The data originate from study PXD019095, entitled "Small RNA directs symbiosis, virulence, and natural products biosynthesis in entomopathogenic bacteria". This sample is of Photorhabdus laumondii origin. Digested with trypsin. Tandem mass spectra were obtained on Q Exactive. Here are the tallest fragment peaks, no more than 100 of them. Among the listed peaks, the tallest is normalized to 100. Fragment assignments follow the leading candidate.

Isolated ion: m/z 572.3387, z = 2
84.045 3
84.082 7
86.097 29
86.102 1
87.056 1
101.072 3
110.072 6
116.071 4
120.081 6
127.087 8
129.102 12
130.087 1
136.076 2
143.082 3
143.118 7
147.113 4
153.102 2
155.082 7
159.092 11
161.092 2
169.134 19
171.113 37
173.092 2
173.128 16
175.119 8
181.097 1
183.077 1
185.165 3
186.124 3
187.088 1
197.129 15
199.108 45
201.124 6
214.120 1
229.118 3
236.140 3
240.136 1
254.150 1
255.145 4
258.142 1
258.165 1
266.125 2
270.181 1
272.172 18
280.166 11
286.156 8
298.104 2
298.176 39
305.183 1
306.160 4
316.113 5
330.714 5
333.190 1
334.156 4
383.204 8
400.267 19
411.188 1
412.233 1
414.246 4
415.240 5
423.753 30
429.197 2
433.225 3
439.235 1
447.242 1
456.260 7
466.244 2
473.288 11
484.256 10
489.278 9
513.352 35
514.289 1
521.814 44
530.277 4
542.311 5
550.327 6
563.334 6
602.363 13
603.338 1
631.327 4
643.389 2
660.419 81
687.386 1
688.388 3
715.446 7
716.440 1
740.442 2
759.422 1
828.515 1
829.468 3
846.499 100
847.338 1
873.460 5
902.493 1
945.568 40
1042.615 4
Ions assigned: 84.08 -> K-NH3 immonium, 86.10 -> L/I immonium, 120.08 -> F immonium, 159.09 -> W immonium, 169.13 -> int. PV-CO, 171.11 -> a2, 175.12 -> y1, 181.10 -> b2-H2O, 197.13 -> int. PV, 199.11 -> b2, 255.15 -> y2-NH3, 258.17 -> int. VW-CO, 270.18 -> a3, 272.17 -> y2, 280.17 -> b3-H2O, 286.16 -> int. VW, 298.18 -> b3, 306.16 -> int. WF-CO, 330.71 -> y5^2+, 334.16 -> int. WF, 383.20 -> int. PVW, 400.27 -> y3, 415.24 -> y6-NH3^2+, 423.75 -> y6^2+, 433.23 -> int. VWF, 447.24 -> int. WFI, 456.26 -> a4, 466.24 -> b4-H2O, 473.29 -> y7^2+, 484.26 -> b4, 513.35 -> y4, 521.81 -> y8^2+, 530.28 -> int. PVWF, 563.33 -> prec-H2O^2+, 603.34 -> a5, 631.33 -> b5, 643.39 -> y5-NH3, 660.42 -> y5, 829.47 -> y6-NH3, 846.50 -> y6, 945.57 -> y7, 1042.62 -> y8
Peptide call: TPVWFIKPR - 0.99
Formula: C57H86N14O11 | Calculated mass: 1142.6600 Da | Intensity explained: 78% | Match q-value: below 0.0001 | Organism: Photorhabdus laumondii | Order not shown by the fragments: none